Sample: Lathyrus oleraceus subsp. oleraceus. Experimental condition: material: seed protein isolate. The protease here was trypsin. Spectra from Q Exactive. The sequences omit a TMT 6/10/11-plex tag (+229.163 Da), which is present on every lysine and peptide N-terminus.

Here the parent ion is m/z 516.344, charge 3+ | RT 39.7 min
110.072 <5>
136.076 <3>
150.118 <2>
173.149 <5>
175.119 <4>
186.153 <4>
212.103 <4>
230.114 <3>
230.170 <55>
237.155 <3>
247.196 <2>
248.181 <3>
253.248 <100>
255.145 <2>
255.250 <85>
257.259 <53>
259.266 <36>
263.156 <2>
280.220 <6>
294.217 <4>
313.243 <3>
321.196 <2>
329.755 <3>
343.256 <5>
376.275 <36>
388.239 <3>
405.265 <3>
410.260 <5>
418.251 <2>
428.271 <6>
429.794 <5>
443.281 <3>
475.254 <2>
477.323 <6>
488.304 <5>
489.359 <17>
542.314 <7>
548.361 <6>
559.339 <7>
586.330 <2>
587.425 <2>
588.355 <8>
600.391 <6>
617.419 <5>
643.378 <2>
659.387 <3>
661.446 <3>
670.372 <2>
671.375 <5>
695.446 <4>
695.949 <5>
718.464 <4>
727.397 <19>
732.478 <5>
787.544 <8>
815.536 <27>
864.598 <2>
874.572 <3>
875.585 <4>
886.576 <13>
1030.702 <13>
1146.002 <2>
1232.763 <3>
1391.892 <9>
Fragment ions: tag ion = 230.170 | b1++ = 294.217 | y1 = 376.275 | y2 = 477.323 | y3 = 548.361 | b1 = 587.425 | y4 = 661.446 | y5 = 732.478 | a3 = 787.544 | b3 = 815.536 | b4 = 886.576
ID: KVEALATK, probability 0.99
Modified residues: only the fixed ones
Share of listed intensity explained: 25%
Cleavages seen: 6 of 7
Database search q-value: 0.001
Protein's organism: Pisum sativum
Measured neutral mass: 1546.010 Da
Order not shown by the fragments: V2-E3